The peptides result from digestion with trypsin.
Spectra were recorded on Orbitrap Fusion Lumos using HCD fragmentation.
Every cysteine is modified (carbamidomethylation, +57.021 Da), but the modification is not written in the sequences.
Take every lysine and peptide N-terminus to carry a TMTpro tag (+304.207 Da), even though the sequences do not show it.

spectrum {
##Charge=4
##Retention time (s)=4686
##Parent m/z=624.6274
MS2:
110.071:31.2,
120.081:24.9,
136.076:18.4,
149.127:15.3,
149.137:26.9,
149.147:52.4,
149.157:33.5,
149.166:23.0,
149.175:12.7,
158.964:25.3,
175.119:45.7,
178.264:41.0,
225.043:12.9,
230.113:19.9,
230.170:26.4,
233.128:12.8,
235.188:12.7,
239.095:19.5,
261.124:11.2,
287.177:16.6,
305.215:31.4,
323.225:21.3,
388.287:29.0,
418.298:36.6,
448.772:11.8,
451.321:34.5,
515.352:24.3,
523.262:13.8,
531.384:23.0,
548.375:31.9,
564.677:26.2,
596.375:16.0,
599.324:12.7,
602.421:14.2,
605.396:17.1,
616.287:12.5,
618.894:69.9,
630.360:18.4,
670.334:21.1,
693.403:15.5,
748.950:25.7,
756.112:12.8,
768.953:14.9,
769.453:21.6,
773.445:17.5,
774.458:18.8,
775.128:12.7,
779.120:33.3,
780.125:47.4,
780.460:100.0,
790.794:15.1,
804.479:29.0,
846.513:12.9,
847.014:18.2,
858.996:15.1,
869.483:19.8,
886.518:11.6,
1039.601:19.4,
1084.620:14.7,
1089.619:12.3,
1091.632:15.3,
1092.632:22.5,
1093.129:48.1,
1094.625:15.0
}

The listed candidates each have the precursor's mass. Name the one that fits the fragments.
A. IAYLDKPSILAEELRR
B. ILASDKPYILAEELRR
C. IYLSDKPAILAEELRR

The answer is B. For the b and y ions, the match counts are 8 for A, 15 for B and 8 for C.

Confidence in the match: 99%
Labelled peaks:
y1	175.119
y4^2	287.177
y7	886.518
y10^2	630.360
y11^2	846.513
y11^3	564.677
y15^2	1039.601
y15^3	693.403
b1	418.298
b2	531.384
b3	602.421
b5	804.479
b6^2	618.894
b8^2	748.950
b15^3	774.458
y7-17	869.483
immonium Y	136.076
cleaved tag	305.215
y11^2 iso1	847.014